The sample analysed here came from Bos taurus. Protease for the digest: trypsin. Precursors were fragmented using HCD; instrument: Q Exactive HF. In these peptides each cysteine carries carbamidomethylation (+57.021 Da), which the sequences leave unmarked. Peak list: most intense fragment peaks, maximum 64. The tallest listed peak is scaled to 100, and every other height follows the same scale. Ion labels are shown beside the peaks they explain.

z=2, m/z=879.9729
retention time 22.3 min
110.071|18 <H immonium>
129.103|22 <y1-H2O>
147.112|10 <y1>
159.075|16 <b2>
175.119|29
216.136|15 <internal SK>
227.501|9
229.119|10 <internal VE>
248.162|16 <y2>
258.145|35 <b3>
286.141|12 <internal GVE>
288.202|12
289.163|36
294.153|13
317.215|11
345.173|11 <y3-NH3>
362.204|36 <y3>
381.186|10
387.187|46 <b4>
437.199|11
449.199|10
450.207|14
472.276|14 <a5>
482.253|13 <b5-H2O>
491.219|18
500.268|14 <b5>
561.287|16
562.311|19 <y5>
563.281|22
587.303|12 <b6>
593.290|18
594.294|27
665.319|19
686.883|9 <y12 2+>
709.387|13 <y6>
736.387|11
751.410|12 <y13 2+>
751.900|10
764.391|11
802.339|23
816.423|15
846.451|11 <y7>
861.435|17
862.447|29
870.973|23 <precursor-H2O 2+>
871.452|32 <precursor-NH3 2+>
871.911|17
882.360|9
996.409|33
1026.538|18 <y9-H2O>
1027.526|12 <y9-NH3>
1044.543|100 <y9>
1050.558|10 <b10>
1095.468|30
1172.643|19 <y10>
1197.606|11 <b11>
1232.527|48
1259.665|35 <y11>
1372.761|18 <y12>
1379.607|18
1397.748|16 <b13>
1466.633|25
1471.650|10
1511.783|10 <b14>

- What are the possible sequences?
  TGVELSKPTHFTVNTK
How sure: secure, 99%

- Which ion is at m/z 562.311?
  m/z: 562.311 | Ion: y5 | Description: the last 5 residues (TVNTK), charge 1+

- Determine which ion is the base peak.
  m/z 1044.543 is due to y9, that is, the last 9 residues (PTHFTVNTK), charge 1+.